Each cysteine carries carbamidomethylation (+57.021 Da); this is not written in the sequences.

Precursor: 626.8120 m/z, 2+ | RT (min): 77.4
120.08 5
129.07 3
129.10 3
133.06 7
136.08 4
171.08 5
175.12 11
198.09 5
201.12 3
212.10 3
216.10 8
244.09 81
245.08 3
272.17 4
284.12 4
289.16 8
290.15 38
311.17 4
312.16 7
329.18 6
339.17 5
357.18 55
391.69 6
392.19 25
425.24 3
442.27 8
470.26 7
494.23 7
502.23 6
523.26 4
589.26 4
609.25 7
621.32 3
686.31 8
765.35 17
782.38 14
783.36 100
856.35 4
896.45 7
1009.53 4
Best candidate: DQLLPPSPN[Deamidated]N[Deamidated]R
ID confidence: 99%
Chemical formula: C53H85N15O20
Bond coverage: 8 of 10
Stretches of unproven order: D1-Q2, P8-N9
Marked peaks:
  783.36 y7
  244.09 b2
  357.18 b3
  290.15 y2
  392.19 y7++
  765.35 y7-H2O
  175.12 y1
  686.31 y6
  216.10 a2
  442.27 a4
  896.45 y8
  609.25 PPSPN[Deamidated]N[Deamidated] internal
  494.23 PPSPN[Deamidated] internal
  470.26 b4
  329.18 a3
  502.23 y4
  339.17 b3-H2O
  589.26 y5
  1009.53 y9

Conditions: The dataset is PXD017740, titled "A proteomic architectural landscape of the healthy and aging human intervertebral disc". The sample comes from Homo sapiens. Experimental condition: material: intervertebral disc; extract: 4M guanidine hydrochloride extract, tryptic peptides; fraction: high pH reversed-phase fraction 2. Peptides were generated by digestion with trypsin. Instrument: Orbitrap Fusion Lumos (fragmentation by HCD).